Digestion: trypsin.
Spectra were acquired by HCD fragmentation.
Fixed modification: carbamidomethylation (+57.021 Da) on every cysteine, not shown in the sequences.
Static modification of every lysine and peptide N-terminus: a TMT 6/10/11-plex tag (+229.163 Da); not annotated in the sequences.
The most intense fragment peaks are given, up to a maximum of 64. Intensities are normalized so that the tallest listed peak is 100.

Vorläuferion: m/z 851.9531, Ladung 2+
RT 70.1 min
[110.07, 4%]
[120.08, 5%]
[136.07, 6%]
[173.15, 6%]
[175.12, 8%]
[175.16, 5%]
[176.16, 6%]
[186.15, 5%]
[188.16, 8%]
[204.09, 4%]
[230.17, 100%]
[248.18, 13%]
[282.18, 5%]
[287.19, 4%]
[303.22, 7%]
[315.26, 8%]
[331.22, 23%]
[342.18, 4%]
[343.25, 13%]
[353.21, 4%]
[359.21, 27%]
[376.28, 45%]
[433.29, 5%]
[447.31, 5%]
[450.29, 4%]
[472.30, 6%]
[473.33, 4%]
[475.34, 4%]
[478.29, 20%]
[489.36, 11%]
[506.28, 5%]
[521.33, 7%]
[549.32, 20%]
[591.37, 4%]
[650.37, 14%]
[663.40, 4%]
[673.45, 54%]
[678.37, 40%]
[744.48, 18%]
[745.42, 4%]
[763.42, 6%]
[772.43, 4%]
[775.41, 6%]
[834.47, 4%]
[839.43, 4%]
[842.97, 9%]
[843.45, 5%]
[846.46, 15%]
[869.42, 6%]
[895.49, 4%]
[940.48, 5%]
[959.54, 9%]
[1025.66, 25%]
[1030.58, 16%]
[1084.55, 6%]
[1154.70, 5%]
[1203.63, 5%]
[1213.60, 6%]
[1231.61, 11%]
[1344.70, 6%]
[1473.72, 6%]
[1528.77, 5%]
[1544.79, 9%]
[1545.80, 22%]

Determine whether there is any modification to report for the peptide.
None.

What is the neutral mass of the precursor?
Neutral mass: 1701.892 Da; formula: (m/z − 1.00728) × 2.

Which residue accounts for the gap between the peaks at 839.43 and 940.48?
The gap is 101.05, which matches threonine (T), residue mass 101.05.

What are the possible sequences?
1. EIYQTYGFLPSR 99%

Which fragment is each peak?
120.08,imm F
136.07,imm Y
175.12,y1
230.17,tag ion
331.22,a1
342.18,y3-17
359.21,b1
472.30,b2
763.42,b4
839.43,y7
843.45,precursor-17^2+
846.46,b5-18
940.48,y8
1084.55,b7
1213.60,b8-18
1231.61,b8
1344.70,b9
1528.77,b11

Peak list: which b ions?
b1, b2, b4, b7, b8, b9 and b11.

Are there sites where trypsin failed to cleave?
No missed sites.

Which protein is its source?
Heat shock 70 kDa protein 13 (Hspa13, Q8BM72, Mus musculus), residues 270 to 281.